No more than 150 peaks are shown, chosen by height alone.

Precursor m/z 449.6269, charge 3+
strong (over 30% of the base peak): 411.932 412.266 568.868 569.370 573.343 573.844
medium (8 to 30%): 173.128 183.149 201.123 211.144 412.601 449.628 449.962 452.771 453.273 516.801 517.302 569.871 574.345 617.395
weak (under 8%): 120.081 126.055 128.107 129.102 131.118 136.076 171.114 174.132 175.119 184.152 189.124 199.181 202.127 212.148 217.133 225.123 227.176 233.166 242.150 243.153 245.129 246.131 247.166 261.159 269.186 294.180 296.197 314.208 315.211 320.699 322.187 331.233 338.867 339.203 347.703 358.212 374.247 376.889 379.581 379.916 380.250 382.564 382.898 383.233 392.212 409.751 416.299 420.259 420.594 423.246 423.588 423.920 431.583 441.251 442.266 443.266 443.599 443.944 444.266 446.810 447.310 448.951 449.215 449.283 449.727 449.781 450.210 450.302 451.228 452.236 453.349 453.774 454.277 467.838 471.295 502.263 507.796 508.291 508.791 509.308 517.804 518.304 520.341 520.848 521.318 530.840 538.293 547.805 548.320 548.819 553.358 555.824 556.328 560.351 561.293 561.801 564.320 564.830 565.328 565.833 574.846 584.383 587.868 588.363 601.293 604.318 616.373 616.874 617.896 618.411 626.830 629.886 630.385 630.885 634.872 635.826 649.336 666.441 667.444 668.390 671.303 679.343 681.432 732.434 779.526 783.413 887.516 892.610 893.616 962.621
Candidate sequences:
- LPPFLIIHLKR 99%
Modified residues: none; Chemical formula: C67H111N17O12; Calculated monoisotopic mass: 1345.8598 Da; Error: -0.7 ppm; Cleavages seen: 9 of 10; Stretches of unproven order: L9-K10
Matched peaks:
ion	m/z
immonium F	120.081
y1	175.119
a2	183.149
a2 M+1	184.152
b2	211.144
b2 M+1	212.148
internal-PFL	358.212
internal-FLI	374.247
y9+++	379.581
y9+++ M+1	379.916
y9+++ M+2	380.250
y10+++	411.932
y10+++ M+1	412.266
y10+++ M+2	412.601
y3	416.299
y7++	446.810
y7++ M+1	447.310
prec+++	449.628
prec+++ M+1	449.962
internal-PFLI	471.295
y8++	520.341
y8++ M+1	520.848
y4	553.358
y9-NH3++	560.351
y9++	568.868
y9++ M+1	569.370
y9++ M+2	569.871
internal-PFLII	584.383
y10++	617.395
y10++ M+1	617.896
y5	666.441
y5 M+1	667.444
b6	681.432
y6	779.526
y7	892.610
y7 M+1	893.616

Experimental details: Sample details: run type: standard. How were the ions fragmented? By HCD. Source: synthetic peptides.